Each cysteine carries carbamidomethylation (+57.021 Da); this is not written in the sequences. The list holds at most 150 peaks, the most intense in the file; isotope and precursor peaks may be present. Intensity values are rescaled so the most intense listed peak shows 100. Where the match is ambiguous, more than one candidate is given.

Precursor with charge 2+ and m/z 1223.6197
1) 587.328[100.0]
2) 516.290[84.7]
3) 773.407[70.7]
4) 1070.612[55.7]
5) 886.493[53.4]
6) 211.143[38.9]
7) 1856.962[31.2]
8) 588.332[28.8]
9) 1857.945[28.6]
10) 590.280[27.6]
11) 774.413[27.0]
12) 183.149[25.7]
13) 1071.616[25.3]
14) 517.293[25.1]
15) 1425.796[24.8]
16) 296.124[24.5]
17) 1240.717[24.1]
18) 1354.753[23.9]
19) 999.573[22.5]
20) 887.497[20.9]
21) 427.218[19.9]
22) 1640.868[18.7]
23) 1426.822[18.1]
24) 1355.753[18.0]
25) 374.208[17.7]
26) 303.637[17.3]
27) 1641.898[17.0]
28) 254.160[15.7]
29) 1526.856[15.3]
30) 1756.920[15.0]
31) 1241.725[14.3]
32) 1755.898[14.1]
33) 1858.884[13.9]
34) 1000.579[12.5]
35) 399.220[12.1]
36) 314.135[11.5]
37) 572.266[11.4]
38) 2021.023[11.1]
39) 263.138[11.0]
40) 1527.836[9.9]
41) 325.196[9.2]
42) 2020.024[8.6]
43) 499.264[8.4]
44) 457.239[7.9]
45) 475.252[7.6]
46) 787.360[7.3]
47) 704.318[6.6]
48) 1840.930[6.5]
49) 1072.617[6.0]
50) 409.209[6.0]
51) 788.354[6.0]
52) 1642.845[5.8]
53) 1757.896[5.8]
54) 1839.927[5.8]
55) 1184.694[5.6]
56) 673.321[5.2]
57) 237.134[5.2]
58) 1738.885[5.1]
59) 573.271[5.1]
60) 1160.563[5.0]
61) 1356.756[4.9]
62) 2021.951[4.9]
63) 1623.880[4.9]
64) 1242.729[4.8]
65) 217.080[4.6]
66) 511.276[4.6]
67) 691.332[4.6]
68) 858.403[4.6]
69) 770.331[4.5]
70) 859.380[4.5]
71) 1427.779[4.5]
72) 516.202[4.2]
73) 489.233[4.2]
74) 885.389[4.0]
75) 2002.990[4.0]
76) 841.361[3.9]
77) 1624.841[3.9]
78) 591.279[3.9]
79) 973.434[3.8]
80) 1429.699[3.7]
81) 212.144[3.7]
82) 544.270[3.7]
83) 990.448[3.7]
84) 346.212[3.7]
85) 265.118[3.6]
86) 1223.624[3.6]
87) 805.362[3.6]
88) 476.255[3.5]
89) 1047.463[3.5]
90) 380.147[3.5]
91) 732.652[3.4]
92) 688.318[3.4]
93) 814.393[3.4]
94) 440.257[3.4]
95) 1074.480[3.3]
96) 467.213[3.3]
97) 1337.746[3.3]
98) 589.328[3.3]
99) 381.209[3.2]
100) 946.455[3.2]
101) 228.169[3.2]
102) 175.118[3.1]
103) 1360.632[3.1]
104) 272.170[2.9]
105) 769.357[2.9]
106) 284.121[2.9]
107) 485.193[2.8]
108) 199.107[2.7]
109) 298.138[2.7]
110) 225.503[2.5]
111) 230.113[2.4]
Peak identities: int PL-CO (183.149), int TP (199.107), int PL (211.143), int PL M+1 (212.144), b2 (217.080), int PR (254.160), y2 (263.138), int YT (265.118), b3-H2O (296.124), b3 (314.135), int APR (325.196), int PLY (374.208), int YTD (380.147), a4 (399.220), b4-H2O (409.209), b4 (427.218), int TPLY (475.252), int TPLY M+1 (476.255), y4-NH3 (499.264), int WAPR (511.276), y4 (516.290), y4 M+1 (517.293), b5-H2O (572.266), b5-H2O M+1 (573.271), y5 (587.328), y5 M+1 (588.332), b5 (590.280), b5 M+1 (591.279), b6-H2O (673.321), b6 (691.332), int PLYTDN (704.318), y6 (773.407), y6 M+1 (774.413), b7-H2O (788.354), y7 (886.493), y7 M+1 (887.497), y8 (999.573), y8 M+1 (1000.579), y9 (1070.612), y9 M+1 (1071.616), y9 M+2 (1072.617), b10-H2O (1074.480), p++ (1223.624), y11 (1240.717), y11 M+1 (1241.725), y11 M+2 (1242.729), y12-NH3 (1337.746), y12 (1354.753), y12 M+1 (1355.753), y12 M+2 (1356.756), y13 (1425.796), y14 (1526.856), y15-NH3 (1623.880), y15 (1640.868), y16-NH3 (1738.885), y16 (1755.898), y17-NH3 (1839.927), y17-NH3 M+1 (1840.930), y17 (1856.962), y18-NH3 (2002.990), y18 (2020.024), y18 M+1 (2021.023)
Best match: DTPLYTDNTANGIALLWAPRPF
Match confidence: very high
Mods: none | Error: -3.3 ppm | Explained intensity: 79% | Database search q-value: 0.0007 | Order not shown by the fragments: D1-T2, G12-I13, P19-R20, P21-F22

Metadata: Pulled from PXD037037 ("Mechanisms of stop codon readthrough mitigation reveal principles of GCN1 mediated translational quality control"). Species in the dataset: Caenorhabditis elegans and Homo sapiens. Digested with trypsin. Fragment spectra were generated by HCD and measured on Q Exactive HF.